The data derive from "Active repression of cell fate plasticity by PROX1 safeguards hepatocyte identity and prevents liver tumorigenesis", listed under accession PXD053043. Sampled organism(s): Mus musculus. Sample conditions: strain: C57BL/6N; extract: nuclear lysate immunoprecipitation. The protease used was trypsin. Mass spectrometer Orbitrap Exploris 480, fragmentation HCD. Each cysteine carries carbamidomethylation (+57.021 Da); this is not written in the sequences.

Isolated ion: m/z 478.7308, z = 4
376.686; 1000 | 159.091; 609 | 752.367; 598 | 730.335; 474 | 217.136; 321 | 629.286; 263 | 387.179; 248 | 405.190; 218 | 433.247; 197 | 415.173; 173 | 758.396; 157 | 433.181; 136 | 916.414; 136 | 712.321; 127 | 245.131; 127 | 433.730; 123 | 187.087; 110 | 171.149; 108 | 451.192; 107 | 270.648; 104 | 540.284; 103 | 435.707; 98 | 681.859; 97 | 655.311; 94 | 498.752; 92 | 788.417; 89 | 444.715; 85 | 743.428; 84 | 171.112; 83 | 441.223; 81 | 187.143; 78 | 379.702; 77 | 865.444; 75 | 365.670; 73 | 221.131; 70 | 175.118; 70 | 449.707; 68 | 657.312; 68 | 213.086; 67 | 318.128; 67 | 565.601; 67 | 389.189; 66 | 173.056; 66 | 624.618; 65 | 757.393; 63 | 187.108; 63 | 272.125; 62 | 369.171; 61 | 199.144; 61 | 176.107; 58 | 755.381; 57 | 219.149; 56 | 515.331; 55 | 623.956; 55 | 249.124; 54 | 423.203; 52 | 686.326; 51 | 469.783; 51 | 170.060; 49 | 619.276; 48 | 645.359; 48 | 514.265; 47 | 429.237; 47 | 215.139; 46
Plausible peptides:
#1 LRDEDTWMLPDVHER (secure)
Formula: C82H126N24O27S | Intensity explained: 57% | Bond coverage: 10 of 14 | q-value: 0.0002 | Protein: CWF19-like protein 2 (Cwf19l2, Q8BG79) | Location: 48-62 | Taxon: Mus musculus | Order not shown by the fragments: L1-E4, H13-E14
Explained peaks:
159.09  immonium W
175.12  y1
213.09  internal-PD
217.14  internal-ML-CO
245.13  internal-ML
249.12  b4-NH3(2+)
270.65  y4(2+)
318.13  internal-WM
365.67  b6(2+)
376.69  y6(2+)
423.20  y3-H2O
441.22  y3
449.71  b7-H2O(2+)
498.75  y8(2+)
514.27  b4
540.28  y4
629.29  b5
655.31  y5
712.32  b6-H2O
730.34  b6
752.37  y6
865.44  y7
916.41  b7